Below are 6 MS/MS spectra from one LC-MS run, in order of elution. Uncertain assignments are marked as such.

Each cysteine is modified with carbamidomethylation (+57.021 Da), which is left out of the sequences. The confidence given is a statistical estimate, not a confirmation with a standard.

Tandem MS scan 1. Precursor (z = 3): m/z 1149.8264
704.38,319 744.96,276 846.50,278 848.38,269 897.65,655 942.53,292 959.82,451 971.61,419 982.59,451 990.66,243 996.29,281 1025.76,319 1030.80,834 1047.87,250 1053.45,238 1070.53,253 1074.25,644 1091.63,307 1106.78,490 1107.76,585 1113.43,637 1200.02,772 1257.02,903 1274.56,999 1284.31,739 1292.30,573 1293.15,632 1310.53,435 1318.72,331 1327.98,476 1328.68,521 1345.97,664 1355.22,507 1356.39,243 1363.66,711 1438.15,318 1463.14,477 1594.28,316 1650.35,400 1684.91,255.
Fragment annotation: 1274.56 (y11) | 982.59 (y18²⁺) | 1025.76 (y19²⁺) | 1113.43 (y21²⁺) | 1200.02 (y23²⁺) | 1257.02 (y24²⁺) | 1327.98 (y26²⁺) | 1363.66 (y27²⁺) | 1463.14 (y29²⁺) | 942.53 (y8-NH3) | 1070.53 (y9-H2O) | 846.50 (y15²⁺ or b8-NH3)
Match: TEYQQAAAANSSSSSGNTDSSQGEQ[+0.9840]QQQGDQQK via the M+1 peak
Certainty: 0.20
Other contenders: TEYQQAAAANSSSSSGNTDSSQGEQQQQ[+0.9840]GDQQK via the M+1 peak [0.15]; TEYQQAAAANSSSSSGNTDSSQGEQQQQGDQQ[+0.9840]K via the M+1 peak [0.10]; TEYQQAAAANSSSSSGNTDSSQGEQQQQGDQ[+0.9840]QK via the M+1 peak [0.10]; another sequence or form [0.45]
Neutral mass: 3446.457 Da (M+1 peak)

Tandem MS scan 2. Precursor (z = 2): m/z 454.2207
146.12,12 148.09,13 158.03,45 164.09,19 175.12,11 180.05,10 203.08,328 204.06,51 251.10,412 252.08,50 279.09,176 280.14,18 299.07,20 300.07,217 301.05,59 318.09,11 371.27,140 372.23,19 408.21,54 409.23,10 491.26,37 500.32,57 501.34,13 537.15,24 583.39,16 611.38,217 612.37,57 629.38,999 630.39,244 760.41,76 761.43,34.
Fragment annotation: 175.12 (y1) | 371.27 (y3) | 500.32 (y4) | 629.38 (y5) | 760.41 (y6) | 279.09 (b2) | 408.21 (b3) | 537.15 (b4) | 158.03 (y1-NH3) | 611.38 (y5-H2O) | 251.10 (a2) | 372.23 (y3 isotope) | 409.23 (b3 isotope) | 501.34 (y4 isotope) | 630.39 (y5 isotope) | 761.43 (y6 isotope)
Match: FMT[+27.9949]EPVR
Certainty: 0.90
Precursor error: -0.1 ppm
Neutral mass: 906.427 Da

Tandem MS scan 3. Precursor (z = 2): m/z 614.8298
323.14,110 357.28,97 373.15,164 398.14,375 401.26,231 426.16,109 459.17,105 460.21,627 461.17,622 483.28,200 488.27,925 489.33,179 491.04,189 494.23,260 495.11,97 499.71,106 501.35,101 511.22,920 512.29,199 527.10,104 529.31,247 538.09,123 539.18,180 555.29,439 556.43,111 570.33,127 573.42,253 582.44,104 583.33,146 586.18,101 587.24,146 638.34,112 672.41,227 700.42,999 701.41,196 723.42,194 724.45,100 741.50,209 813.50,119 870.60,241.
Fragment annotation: 373.15 (y3) | 488.27 (y4) | 700.42 (y6) | 813.50 (y7) | 870.60 (y8) | 529.31 (b5) | 741.50 (b7) | 583.33 (y5-H2O) | 398.14 (b4-H2O) | 511.22 (b5-H2O) | 723.42 (b7-H2O) | 489.33 (y4 isotope) | 701.41 (y6 isotope)
Match: ETQGLVLS[+27.9949]PTR
Certainty: 0.50
Other contenders: ETQGLVLSPT[+27.9949]R [0.35]; another sequence or form [0.15]
The doubt is over which residue is modified.
Neutral mass: 1227.645 Da

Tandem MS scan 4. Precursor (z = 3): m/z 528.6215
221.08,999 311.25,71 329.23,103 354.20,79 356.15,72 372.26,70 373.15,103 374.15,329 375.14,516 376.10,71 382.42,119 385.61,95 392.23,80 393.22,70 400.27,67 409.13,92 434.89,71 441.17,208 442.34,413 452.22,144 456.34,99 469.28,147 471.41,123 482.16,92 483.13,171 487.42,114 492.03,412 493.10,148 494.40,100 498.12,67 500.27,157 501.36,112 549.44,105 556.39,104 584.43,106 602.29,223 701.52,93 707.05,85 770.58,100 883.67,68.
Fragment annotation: 329.23 (y3) | 487.42 (y5) | 602.29 (y6) | 701.52 (y7) | 770.58 (b7) | 883.67 (b8) | 442.34 (b8²⁺) | 492.03 (b9²⁺) | 549.44 (b10²⁺) | 311.25 (y3-H2O) | 469.28 (b4-NH3 or y5-H2O) | 584.43 (y6-H2O or y12-H2O²⁺)
Match: RLESGVQIVS[+27.9949]GTPGR
Certainty: 0.35
Other contenders: RLESGVQIVSGT[+27.9949]PGR [0.05]; another sequence or form [0.60]
The doubt is over which residue is modified.
Neutral mass: 1582.843 Da

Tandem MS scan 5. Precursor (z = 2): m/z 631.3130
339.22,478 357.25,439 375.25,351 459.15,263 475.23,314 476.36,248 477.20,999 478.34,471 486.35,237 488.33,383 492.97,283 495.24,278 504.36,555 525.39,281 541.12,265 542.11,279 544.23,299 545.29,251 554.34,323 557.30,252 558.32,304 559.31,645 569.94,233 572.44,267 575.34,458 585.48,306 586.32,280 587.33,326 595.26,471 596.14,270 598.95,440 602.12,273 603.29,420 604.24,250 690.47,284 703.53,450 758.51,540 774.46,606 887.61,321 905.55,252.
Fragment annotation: 375.25 (y3) | 504.36 (y4) | 575.34 (y5) | 703.53 (y6) | 774.46 (y7) | 905.55 (y8) | 357.25 (b4) | 488.33 (b5) | 559.31 (b6) | 758.51 (b8) | 486.35 (y4-H2O) | 557.30 (y5-H2O) | 339.22 (b4-H2O)
Match: [+27.9949]-GLSAMAQAESLR
Certainty: 0.75
Other contenders: GLS[+27.9949]AMAQAESLR [0.15]
The doubt is over which residue is modified.
Neutral mass: 1260.611 Da

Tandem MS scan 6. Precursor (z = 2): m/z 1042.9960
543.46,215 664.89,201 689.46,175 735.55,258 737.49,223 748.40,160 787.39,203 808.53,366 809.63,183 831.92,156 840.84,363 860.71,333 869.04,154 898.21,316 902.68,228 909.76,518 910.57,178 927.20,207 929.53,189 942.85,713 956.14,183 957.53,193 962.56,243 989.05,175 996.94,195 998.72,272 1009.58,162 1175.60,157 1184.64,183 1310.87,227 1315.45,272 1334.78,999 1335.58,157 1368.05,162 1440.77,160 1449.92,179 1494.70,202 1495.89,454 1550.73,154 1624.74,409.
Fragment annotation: 737.49 (y6) | 808.53 (y7) | 1334.78 (y12) | 1494.70 (y13) | 869.04 (y15²⁺) | 942.85 (y16²⁺) | 1175.60 (b10) | 809.63 (y7 isotope)
Match: VTFIECPNTLTAMCDIAK via the M+1 peak
Certainty: 0.90
Neutral mass: 2083.977 Da (M+1 peak)

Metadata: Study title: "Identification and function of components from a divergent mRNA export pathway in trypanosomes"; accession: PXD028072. The sample was obtained from Trypanosoma cruzi Dm28c. The study looks for protein interactors of the mRNA export factors TcSub2 and TceIF4AIII in Trypanosoma cruzi, to find new parts of the trypanosome mRNA maturation and export machinery. Each bait purification is paired with a wild-type control purification. enzyme=trypsin. Instrument for these spectra: LTQ Orbitrap XL ETD. MS2 resolution: low (0.5 m/z tolerance).